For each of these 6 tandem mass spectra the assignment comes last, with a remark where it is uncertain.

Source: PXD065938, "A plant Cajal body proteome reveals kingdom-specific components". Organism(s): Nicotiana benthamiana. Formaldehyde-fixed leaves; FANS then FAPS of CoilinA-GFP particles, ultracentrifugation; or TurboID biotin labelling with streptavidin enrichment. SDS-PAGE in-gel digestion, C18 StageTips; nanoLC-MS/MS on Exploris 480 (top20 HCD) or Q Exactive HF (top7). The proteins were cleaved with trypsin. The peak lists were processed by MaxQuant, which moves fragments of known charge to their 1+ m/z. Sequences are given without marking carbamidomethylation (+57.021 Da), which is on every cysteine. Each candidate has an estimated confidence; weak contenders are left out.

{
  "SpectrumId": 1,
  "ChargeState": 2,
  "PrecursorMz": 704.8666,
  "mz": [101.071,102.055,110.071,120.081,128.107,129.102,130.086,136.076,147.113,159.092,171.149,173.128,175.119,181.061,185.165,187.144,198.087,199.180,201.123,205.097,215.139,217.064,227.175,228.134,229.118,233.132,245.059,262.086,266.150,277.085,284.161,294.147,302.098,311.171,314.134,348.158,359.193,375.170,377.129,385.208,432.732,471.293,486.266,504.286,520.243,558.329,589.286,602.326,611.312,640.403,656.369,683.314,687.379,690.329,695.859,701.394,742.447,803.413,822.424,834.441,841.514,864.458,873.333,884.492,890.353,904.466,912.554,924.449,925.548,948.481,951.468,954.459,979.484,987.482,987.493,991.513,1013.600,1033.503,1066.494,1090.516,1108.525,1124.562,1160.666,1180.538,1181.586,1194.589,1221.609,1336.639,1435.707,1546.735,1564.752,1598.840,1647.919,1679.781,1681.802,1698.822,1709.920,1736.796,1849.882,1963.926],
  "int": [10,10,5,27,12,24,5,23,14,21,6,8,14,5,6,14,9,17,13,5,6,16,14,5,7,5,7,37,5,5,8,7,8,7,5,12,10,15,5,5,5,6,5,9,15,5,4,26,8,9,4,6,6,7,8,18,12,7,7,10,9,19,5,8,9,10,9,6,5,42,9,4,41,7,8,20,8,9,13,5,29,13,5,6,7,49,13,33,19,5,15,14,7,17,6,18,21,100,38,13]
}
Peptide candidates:
#1 CSFTAVALSPNLK picked at isotope +1 - good, 90%
Formula: C62H102N16O19S; Cleavages seen: 8 of 12
Fragment matches: 120.081 (immonium F), 129.102 (y1-H2O), 147.113 (y1), 742.447 (y7), 841.514 (y8), 912.554 (y9), 1013.600 (y10), 695.859 (p-NH3++), 471.293 (y4), 377.129 (b3-H2O), 1160.666 (y11), 558.329 (y5), 130.086 (y1-NH3)

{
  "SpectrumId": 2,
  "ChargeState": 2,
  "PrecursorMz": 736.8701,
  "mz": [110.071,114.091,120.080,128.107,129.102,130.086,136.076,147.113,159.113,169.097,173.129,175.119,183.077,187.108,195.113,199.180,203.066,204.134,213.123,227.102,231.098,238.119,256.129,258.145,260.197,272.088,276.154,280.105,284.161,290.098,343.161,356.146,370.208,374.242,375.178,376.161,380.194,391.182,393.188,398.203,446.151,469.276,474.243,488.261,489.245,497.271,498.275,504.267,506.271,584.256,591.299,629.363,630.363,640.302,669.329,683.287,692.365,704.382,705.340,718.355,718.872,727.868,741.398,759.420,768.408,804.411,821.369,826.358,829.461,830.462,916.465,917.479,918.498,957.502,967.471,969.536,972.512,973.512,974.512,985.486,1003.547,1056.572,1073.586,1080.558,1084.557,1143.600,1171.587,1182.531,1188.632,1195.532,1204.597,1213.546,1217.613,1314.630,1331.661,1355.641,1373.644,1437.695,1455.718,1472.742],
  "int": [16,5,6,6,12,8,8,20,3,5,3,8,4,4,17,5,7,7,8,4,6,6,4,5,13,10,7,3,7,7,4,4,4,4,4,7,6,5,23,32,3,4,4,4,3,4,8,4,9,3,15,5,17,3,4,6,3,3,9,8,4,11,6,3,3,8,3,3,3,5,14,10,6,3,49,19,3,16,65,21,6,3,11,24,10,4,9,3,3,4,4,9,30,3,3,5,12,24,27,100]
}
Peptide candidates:
#1 (+42.01)-VNHIYVNSEDIK - fair, 75%
Fragment matches: 1472.742 (p), 967.471 (y8), 1217.613 (y10), 1080.558 (y9), 393.188 (b3), 147.113 (y1), 110.071 (immonium H), 591.299 (y5), 260.197 (y2), 129.102 (y1-H2O), 727.868 (p-H2O++), 705.340 (y6), 506.271 (b4), 1213.546 (b10), 130.086 (y1-NH3), 804.411 (y7), 136.076 (immonium Y), 376.161 (b3-NH3), 238.119 (b2-H2O), 114.091 (a1), 256.129 (b2), 1195.532 (b10-H2O), 504.267 (y4), 488.261 (b4-H2O), 375.178 (b3-H2O), 669.329 (b5), 1331.661 (y11), 1314.630 (y11-NH3), 446.151 (int. NSED), 489.245 (b4-NH3), 768.408 (b6)

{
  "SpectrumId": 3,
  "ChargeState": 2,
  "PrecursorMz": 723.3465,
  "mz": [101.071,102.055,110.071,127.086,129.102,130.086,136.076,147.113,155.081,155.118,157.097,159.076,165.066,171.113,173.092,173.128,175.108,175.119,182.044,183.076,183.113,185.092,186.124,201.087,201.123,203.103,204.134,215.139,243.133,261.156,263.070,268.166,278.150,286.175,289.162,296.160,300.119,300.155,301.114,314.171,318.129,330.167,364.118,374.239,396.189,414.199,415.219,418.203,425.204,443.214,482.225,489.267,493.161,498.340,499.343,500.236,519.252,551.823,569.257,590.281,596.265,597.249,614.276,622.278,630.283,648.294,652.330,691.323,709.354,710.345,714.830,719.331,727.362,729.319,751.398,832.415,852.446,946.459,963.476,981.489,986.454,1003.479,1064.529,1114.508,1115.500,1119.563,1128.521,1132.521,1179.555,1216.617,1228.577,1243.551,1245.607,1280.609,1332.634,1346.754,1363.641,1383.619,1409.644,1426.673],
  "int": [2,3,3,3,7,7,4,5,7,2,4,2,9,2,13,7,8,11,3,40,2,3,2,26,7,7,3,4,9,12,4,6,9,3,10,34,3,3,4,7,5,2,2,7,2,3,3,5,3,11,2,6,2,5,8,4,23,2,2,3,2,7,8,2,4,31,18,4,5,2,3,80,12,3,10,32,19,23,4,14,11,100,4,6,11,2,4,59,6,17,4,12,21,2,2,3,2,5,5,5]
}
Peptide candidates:
#1 (+42.01)-ASLEGNLAETENR - fair, 80%
Fragment matches: 1003.479 (y9), 719.331 (y6), 1132.521 (y10), 183.076 (b2-H2O), 296.160 (b3-H2O), 832.415 (y7), 648.294 (y5), 201.087 (b2), 519.252 (y4), 946.459 (y8), 1245.607 (y11), 173.092 (a2), 727.362 (b7), 443.214 (b4), 986.454 (y9-NH3), 175.119 (y1), 1115.500 (y10-NH3), 289.162 (y2), 243.133 (int. LE), 614.276 (b6), 173.128 (int. SL-CO), 201.123 (int. SL), 597.249 (b6-NH3), 314.171 (b3), 1114.508 (y10-H2O), 709.354 (b7-H2O), 418.203 (y3), 1228.577 (y11-NH3), 301.114 (int. EGN), 500.236 (b5), 630.283 (y5-H2O), 215.139 (int. LE-CO), 714.830 (p-NH3++), 286.175 (a3), 415.219 (a4), 414.199 (int. LEGN), 300.155 (int. LEG), 425.204 (b4-H2O), 102.055 (immonium E), 183.113 (int. SL-H2O), 596.265 (b6-H2O), 1332.634 (y12), 330.167 (int. SLE), 482.225 (b5-H2O)

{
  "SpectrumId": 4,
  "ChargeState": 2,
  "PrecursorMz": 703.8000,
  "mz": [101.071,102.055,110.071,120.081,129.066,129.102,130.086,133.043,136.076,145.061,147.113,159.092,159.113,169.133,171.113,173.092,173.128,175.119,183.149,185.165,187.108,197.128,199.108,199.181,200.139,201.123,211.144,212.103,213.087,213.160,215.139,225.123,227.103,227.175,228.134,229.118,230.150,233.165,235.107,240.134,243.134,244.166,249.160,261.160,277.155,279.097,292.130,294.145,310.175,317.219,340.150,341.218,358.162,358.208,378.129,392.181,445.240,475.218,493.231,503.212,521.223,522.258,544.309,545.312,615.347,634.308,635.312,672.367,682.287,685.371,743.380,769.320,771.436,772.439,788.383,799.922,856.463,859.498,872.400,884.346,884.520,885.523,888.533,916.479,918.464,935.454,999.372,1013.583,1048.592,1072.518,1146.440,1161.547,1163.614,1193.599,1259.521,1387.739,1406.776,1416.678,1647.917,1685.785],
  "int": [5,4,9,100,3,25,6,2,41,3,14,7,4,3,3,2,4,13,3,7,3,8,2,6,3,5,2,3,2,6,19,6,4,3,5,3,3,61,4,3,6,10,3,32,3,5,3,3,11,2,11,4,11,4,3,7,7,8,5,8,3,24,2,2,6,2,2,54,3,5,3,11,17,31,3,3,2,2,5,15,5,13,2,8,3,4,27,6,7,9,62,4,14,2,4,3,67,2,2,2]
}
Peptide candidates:
#1 FLFDDSCPDYK - fair, 75%
Fragment matches: 120.081 (immonium F), 1146.440 (y9), 233.165 (a2), 136.076 (immonium Y), 261.160 (b2), 999.372 (y8), 129.102 (y1-H2O), 522.258 (y4), 884.346 (y7), 147.113 (y1), 769.320 (y6), 310.175 (y2), 130.086 (y1-NH3), 279.097 (int. DY), 1259.521 (y10), 378.129 (int. FDD), 682.287 (y5), 133.043 (immonium C(cam)), 213.087 (int. PD)

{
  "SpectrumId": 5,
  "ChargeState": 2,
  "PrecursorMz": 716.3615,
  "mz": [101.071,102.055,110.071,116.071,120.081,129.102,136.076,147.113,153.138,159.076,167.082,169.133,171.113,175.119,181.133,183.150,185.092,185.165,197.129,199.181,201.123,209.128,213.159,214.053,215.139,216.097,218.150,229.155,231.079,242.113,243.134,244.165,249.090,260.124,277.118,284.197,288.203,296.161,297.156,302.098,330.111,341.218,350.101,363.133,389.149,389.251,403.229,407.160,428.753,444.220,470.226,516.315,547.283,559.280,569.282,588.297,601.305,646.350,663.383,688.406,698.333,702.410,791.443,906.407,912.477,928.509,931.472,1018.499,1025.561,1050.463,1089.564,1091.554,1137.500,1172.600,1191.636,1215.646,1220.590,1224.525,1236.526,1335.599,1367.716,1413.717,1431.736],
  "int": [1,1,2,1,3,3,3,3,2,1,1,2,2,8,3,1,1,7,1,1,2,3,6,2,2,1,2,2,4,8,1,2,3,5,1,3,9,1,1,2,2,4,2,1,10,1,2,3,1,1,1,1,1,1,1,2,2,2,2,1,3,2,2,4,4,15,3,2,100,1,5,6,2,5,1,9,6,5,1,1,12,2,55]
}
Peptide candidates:
#1 SATM(+15.99)PPEALEITR - firm, 98%
Formula: C60H102N16O22S; Cleavages seen: 7 of 12; Peptide ends: one end was not made by the enzyme
Fragment matches: 1025.561 (y9), 928.509 (y8), 389.149 (b4-H2O), 242.113 (b3-H2O), 175.119 (y1), 260.124 (b3), 1172.600 (y10), 407.160 (b4), 702.410 (y6), 159.076 (b2), 102.055 (immonium E), 389.251 (y3)

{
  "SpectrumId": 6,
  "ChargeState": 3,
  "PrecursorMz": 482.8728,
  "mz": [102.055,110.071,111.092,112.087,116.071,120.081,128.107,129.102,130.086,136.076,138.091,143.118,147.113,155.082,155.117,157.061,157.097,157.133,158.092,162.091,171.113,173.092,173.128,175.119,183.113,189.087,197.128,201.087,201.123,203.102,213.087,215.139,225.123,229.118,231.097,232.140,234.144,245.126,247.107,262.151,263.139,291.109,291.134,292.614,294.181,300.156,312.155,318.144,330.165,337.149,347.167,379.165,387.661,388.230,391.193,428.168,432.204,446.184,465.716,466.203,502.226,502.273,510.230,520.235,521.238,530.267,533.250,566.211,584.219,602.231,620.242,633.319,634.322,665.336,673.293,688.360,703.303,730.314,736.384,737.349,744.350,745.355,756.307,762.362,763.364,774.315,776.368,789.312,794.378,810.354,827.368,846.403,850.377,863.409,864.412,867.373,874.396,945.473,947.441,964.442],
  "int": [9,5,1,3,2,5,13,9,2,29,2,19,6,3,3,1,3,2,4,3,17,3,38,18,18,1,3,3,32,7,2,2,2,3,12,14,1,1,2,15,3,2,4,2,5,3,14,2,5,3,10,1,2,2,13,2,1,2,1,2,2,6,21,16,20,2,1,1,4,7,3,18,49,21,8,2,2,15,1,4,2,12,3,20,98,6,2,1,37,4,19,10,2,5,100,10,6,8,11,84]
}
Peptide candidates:
#1 (+42.01)-EHHSSPGYYDGR - fair, 75%
Fragment matches: 136.076 (immonium Y), 510.230 (y4), 827.368 (y7), 175.119 (y1), 730.314 (y6), 232.140 (y2), 347.167 (y3), 102.055 (immonium E), 673.293 (y5), 602.231 (b5-H2O), 774.315 (b7), 110.071 (immonium H), 158.092 (y1-NH3), 756.307 (b7-H2O), 620.242 (b5), 337.149 (y5++), 112.087 (immonium R-NH3), 387.661 (b7++), 291.109 (b2-H2O), 428.168 (b3-H2O), 247.107 (y4-NH3++)